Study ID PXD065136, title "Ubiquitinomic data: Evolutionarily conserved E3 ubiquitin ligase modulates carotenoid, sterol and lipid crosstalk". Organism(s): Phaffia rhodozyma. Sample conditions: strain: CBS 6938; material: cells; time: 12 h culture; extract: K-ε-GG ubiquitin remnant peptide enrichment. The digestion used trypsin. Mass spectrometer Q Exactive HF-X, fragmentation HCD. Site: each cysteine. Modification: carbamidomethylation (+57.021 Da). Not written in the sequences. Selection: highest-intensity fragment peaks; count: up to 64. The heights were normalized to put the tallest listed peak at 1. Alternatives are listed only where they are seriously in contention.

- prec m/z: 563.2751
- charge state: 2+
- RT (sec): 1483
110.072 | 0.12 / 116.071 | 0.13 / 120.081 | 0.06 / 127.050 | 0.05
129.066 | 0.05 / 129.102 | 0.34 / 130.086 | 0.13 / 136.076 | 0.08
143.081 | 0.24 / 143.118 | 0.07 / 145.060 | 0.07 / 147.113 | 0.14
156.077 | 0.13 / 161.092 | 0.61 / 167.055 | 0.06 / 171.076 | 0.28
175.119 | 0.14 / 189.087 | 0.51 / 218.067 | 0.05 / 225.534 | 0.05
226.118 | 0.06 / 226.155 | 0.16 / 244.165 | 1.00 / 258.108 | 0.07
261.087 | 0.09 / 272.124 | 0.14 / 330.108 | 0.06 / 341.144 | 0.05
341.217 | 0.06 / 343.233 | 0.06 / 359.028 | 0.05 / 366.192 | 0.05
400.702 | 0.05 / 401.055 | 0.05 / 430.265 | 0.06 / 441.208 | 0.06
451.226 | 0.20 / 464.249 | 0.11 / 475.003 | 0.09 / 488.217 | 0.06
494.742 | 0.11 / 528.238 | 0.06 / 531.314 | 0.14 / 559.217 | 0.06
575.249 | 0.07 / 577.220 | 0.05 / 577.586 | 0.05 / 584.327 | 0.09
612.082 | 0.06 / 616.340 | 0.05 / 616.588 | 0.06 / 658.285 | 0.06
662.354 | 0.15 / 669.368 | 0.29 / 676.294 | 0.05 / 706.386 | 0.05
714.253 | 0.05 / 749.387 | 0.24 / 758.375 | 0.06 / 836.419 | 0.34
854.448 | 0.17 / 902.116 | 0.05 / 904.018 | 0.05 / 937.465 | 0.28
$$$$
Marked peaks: 244.165 [y2] | 161.092 [a2] | 189.087 [b2] | 129.102 [y1-H2O] | 836.419 [y8] | 937.465 [y9] | 171.076 [b2-H2O] | 749.387 [y7] | 226.155 [y2-H2O] | 662.354 [y6] | 531.314 [y5] | 272.124 [b3-H2O] | 147.113 [y1] | 130.086 [y1-NH3] | 430.265 [y4] | 343.233 [y3] | 366.192 [y7-H2O++]
Proposed peptide: TSTSSMTSVPK, near certain
Modified residues: none; Chemical formula: C45H80N12O19S; Theoretical neutral mass: 1124.5383 Da; Mass error: -2.4 ppm; Bonds covered: 9 of 10; Source protein: 26S proteasome regulatory subunit RPN1 (A0A0F7SQA7); Protein's organism: Phaffia rhodozyma; Measured neutral mass: 1124.536 Da